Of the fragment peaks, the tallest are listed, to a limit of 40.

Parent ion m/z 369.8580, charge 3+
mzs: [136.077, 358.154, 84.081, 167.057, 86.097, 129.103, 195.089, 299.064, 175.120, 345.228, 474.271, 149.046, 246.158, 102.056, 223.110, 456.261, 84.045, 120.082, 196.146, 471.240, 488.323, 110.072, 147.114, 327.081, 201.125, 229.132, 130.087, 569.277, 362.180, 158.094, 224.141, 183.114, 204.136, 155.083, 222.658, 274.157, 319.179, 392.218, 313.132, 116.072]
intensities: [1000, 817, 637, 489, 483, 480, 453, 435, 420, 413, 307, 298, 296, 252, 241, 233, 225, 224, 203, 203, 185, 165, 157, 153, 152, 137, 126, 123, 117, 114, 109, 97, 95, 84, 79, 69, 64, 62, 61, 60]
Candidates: {"NRAEYIAN(deam)R": 0.98}
Modified residues: deamidation on N8; Elemental formula: C46H74N16O16; Calculated monoisotopic mass: 1106.5469 Da; Precursor mass error: +4.8 ppm; Cleavages seen: 4 of 8; Precursor neutral mass: 1106.552 Da; Residues the ladder does not order: N1-R2, A3-E4, I6-N8
Explained peaks: 136.077 is b2^2, 86.097 is Imm-L/I, 175.120 is y1, 474.271 is y4, 102.056 is Imm-E, 456.261 is y4-18, 84.045 is Imm-E-18, 471.240 is b4, 229.132 is y4-17^2, 158.094 is y1-17, 319.179 is y5^2

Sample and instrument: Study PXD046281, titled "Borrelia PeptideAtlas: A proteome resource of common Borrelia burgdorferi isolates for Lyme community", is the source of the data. The sample was taken from Borreliella burgdorferi. The sample: run type: fraction series; strain: B31-5A4; extract: total proteome, high pH reversed-phase fractionation; fraction: fraction 3.